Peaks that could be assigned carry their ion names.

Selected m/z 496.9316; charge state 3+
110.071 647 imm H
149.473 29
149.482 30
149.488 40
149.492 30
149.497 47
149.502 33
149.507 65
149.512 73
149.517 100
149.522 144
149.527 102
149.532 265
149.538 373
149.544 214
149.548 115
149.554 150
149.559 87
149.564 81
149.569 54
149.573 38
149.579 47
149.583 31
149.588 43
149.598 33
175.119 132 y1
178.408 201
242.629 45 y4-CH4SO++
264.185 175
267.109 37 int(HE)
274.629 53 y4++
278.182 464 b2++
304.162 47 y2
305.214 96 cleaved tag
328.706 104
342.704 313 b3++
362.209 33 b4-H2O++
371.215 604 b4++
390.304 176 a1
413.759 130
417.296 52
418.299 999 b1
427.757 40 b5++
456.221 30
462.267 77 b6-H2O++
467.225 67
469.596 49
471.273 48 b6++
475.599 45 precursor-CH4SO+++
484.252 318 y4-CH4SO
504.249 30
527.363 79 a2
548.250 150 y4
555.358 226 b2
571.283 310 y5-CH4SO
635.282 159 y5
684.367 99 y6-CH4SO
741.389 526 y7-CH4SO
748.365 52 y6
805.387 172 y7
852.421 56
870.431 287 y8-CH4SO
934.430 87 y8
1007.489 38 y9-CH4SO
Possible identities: {"[TMTpro]-LHEGLSPM[Oxidation]ER": "98%"}
Modified residues: a TMTpro tag on the N-terminus and oxidation on M8
Formula: C57[13C]7H106N16[15N]2O20S
Theoretical neutral mass: 1487.7727 Da
Precursor error: +0.2 ppm
Explained intensity: 67%
Protein match: U5 small nuclear ribonucleoprotein 200 kDa helicase (SNRNP200, O75643)
Observed mass: 1487.773 Da
Specificity: one end was not made by the enzyme

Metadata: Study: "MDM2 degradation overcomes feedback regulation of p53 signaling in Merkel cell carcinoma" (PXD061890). The analysed material came from Homo sapiens. Protease used: trypsin. How were the spectra acquired? On Orbitrap Fusion Lumos, using HCD.